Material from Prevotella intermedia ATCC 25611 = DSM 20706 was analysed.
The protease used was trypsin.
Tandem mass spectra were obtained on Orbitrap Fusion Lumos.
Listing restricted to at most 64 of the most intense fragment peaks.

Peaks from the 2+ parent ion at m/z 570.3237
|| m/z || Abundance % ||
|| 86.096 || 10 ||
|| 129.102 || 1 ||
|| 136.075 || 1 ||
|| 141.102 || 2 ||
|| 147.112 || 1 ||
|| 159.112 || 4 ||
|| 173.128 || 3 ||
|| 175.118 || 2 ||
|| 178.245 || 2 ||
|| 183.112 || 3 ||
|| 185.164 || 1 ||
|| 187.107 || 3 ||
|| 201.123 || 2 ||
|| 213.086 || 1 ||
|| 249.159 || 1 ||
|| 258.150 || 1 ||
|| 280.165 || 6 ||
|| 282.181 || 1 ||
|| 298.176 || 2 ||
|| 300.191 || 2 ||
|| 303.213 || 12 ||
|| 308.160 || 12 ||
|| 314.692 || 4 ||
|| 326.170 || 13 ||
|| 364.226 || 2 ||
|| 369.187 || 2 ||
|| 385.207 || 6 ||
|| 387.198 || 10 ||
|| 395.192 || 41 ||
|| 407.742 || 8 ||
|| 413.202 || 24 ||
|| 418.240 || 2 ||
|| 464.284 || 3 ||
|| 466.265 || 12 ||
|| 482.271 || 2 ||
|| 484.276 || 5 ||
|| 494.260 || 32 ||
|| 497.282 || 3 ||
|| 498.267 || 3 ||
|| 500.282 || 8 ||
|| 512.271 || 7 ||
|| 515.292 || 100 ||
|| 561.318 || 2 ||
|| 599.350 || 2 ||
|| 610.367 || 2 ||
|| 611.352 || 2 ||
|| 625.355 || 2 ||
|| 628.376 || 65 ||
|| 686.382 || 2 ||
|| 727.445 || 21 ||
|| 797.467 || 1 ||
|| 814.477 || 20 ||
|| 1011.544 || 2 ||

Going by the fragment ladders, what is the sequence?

From precursor m/z 570.3237 and charge 2+, the neutral mass comes to 1138.633 Da.

y series | from C-terminus | start H2O + H+ (19.018):
y1 147.112: +128.094 = K
y2 303.213: +156.101 = R
y3 418.240: +115.027 = D
y4 515.292: +97.052 = P
y5 628.376: +113.084 = L/I
y6 727.445: +99.069 = V
y7 814.477: +87.032 = S
Going from the last y ion to the whole peptide (MH+): 325.16 = unidentified residues

b series, N-terminal end first, starting from the mass of a proton (1.007):
b2 213.086: +212.079 = a gap (could be D + P, in either order)
b3 326.170: +113.084 = L/I
b4 413.202: +87.032 = S
b5 512.271: +99.069 = V
b6 625.355: +113.084 = L/I

Result: [gap 212.079]LSVLPDRK, incomplete where a mass is shown. L = Leu or Ile.

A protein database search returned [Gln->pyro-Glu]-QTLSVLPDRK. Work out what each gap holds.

Gap 212.079 -> [Gln->pyro-Glu]-QT (212.080)
Total: 1138.635 Da calculated, 1138.633 Da from the precursor.

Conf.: confident, 99%
Identified fragments:
- 147.11: y1
- 303.21: y2
- 418.24: y3
- 515.29: y4
- 628.38: y5
- 314.69: y5^2+
- 727.45: y6
- 364.23: y6^2+
- 814.48: y7
- 407.74: y7^2+
- 464.28: y8^2+
- 213.09: b2
- 326.17: b3
- 413.20: b4
- 512.27: b5
- 625.36: b6
- 129.10: y1-H2O
- 497.28: y4-H2O
- 498.27: y4-NH3
- 610.37: y5-H2O
- 611.35: y5-NH3
- 308.16: b3-H2O
- 395.19: b4-H2O
- 494.26: b5-H2O
- 298.18: a3
- 385.21: a4
- 484.28: a5
- 561.32: precursor-H2O^2+
- 159.11: SV-CO internal
- 173.13: LS-CO internal
- 183.11: LS-H2O internal
- 187.11: SV internal
- 201.12: LS internal
- 282.18: LSV-H2O internal
- 300.19: LSV internal
- 369.19: PDR internal
- 482.27: LPDR internal
- 86.10: immonium L/I